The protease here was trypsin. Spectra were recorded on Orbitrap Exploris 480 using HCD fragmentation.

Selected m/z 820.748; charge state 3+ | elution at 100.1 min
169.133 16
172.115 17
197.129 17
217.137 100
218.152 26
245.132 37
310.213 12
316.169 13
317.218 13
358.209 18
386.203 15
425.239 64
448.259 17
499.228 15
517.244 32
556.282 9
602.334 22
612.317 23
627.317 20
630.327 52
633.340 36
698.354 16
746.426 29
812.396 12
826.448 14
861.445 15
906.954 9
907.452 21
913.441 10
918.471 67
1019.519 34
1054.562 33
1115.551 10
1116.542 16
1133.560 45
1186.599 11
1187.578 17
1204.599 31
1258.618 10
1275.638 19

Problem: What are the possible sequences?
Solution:
1. MIAGSGIPVLDMAANTGDLGQMVAK [confident, 99%]

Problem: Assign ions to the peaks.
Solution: 169.13 -> int PV-CO | 197.13 -> int PV | 217.14 -> a2 | 218.15 -> y2 | 245.13 -> b2 | 310.21 -> int IPV | 316.17 -> b3 | 317.22 -> y3 | 425.24 -> int PVLD | 448.26 -> y4 | 499.23 -> b6-H2O | 517.24 -> b6 | 556.28 -> int PVLDM | 602.33 -> a7 | 612.32 -> b7-H2O | 627.32 -> int PVLDMA | 630.33 -> b7 | 633.34 -> y6 | 746.43 -> y7 | 826.45 -> b9 | 861.45 -> y8 | 906.95 -> y18-H2O++ | 907.45 -> y18-NH3++ | 918.47 -> y9 | 1019.52 -> y10 | 1054.56 -> b11 | 1115.55 -> y11-H2O | 1116.54 -> y11-NH3 | 1133.56 -> y11 | 1186.60 -> y12-H2O | 1187.58 -> y12-NH3 | 1204.60 -> y12 | 1258.62 -> y13-NH3 | 1275.64 -> y13

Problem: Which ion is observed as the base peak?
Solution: Peak m/z 217.137 -> a2: the first 2 residues (MI), charge 1+, minus CO.

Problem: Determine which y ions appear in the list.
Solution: y2, y3, y4, y6, y7, y8, y9, y10, y11, y12 and y13.

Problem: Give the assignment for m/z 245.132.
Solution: You are looking at b2 at m/z 245.132, which corresponds to the first 2 residues (MI), charge 1+.

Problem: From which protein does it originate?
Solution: Antifreeze protein, type I (Pden_2948, A1B688), residues 173 to 197.